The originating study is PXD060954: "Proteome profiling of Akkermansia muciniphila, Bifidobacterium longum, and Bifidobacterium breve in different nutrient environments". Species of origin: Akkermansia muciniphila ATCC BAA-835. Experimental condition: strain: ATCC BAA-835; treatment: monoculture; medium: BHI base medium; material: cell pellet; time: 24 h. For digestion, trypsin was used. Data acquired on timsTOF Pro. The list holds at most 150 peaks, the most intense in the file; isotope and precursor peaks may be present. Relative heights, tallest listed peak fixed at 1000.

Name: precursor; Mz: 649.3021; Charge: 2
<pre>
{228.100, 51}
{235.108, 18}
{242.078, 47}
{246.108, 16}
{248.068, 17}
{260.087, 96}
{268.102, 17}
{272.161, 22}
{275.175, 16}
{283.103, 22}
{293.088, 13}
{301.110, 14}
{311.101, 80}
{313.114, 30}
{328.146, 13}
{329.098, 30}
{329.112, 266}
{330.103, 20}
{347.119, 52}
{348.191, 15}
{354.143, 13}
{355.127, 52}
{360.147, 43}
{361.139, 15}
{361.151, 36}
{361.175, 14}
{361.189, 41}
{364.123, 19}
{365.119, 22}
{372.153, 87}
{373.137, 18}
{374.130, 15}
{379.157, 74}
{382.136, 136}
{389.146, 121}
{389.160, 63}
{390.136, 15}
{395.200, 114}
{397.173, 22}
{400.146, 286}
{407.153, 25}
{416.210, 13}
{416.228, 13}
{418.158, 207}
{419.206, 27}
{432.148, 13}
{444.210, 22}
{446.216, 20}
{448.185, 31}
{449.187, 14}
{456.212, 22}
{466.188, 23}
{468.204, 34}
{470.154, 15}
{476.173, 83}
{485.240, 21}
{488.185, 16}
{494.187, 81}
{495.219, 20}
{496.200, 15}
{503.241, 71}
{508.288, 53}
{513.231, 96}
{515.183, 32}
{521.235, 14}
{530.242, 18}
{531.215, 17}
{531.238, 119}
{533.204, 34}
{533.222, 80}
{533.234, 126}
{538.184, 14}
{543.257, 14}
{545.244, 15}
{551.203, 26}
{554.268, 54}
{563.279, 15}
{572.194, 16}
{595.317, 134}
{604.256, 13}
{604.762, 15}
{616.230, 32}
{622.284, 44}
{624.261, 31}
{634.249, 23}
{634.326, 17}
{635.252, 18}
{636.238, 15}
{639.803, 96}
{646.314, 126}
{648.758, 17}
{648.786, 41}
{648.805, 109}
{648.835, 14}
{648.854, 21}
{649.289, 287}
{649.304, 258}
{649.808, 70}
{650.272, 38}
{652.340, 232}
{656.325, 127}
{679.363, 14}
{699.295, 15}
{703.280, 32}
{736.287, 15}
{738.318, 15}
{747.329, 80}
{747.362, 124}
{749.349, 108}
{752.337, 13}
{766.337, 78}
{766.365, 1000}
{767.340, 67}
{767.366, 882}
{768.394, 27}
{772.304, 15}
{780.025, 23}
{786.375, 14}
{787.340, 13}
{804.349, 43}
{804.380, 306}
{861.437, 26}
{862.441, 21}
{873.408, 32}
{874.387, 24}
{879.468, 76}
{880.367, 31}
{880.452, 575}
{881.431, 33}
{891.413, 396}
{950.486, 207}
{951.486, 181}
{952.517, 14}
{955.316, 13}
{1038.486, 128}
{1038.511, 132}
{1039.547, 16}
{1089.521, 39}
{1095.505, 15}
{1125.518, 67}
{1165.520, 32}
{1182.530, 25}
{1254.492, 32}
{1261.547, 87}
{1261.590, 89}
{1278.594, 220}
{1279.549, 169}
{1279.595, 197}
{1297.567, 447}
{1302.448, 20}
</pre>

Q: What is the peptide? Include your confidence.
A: DGSSALN[Deamidated]GSIGYR
Posterior probability: 99%

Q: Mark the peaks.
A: y8+ (880.452); b5-H2O+ (400.146); b4-H2O+ (329.112); parent++ (649.304); y6+ (652.340); b5+ (418.158); y5+ (595.317); y10+ (1038.511); b6+ (531.238); y3+ (395.200); y7-H2O+ (749.349); b3+ (260.087); b6-H2O+ (513.231); a6+ (503.241); parent++ isotope (649.808); y11-H2O++ (554.268); y4+ (508.288); b4+ (347.119); b3-H2O+ (242.078); b8+ (703.280); internal SAL (272.161); y6-H2O+ (634.326); internal SSA (246.108); y11++ (563.279); b9-H2O+ (772.304)

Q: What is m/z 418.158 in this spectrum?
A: m/z 418.158 is assigned as b5+, that is, the first 5 residues (DGSSA), charge 1+.

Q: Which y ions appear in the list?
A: y3, y4, y5, y6, y8, y10 and y11.

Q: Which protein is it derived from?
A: Outer membrane autotransporter barrel domain protein (Amuc_0584, B2UPE4), residues 2287 to 2299; the same sequence is also encoded elsewhere (other genes: 2).